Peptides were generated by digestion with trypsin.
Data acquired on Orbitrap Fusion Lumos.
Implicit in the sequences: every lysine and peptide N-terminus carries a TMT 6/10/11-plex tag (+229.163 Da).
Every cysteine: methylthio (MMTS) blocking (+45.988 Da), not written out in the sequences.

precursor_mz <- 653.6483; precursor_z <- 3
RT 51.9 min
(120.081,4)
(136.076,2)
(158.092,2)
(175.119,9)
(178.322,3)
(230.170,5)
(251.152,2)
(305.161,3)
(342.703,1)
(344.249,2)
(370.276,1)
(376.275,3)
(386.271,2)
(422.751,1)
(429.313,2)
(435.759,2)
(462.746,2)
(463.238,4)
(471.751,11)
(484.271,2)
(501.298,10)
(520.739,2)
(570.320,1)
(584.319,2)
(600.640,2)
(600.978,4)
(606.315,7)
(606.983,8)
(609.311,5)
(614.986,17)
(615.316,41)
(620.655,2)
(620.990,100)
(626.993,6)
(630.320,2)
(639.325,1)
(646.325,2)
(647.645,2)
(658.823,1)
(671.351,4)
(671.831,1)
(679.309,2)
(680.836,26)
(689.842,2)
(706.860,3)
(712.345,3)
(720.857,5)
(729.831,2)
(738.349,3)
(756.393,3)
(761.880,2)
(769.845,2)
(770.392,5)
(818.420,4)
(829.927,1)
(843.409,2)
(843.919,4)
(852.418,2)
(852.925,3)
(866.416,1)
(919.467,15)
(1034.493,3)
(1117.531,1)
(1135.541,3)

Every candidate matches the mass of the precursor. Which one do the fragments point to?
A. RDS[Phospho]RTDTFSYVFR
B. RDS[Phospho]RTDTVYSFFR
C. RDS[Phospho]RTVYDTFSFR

A. Matched b and y ions stand at 13 for A, 11 for B and 8 for C.

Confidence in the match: confident
Fragment matches:
m/z 175.119: y1
m/z 584.319: y4
m/z 671.351: y5
m/z 818.420: y6
m/z 919.467: y7
m/z 1034.493: y8
m/z 1135.541: y9
m/z 646.325: y10²⁺
m/z 386.271: b1
m/z 501.298: b2
m/z 251.152: b2²⁺
m/z 520.739: b6²⁺
m/z 769.845: b10²⁺
m/z 158.092: y1-NH3
m/z 305.161: y2-NH3
m/z 1117.531: y9-H2O
m/z 680.836: y11-H3PO4²⁺
m/z 738.349: y12-H3PO4²⁺
m/z 484.271: b2-NH3
m/z 570.320: b3-H3PO4
m/z 471.751: b6-H3PO4²⁺
m/z 639.325: b9-H3PO4²⁺
m/z 679.309: b9-H2O²⁺
m/z 720.857: b10-H3PO4²⁺
m/z 770.392: b11-H3PO4²⁺
m/z 843.919: b12-H3PO4²⁺
m/z 620.990: precursor-H3PO4³⁺
m/z 647.645: precursor-H2O³⁺
m/z 120.081: imm. F
m/z 136.076: imm. Y
m/z 230.170: tag ion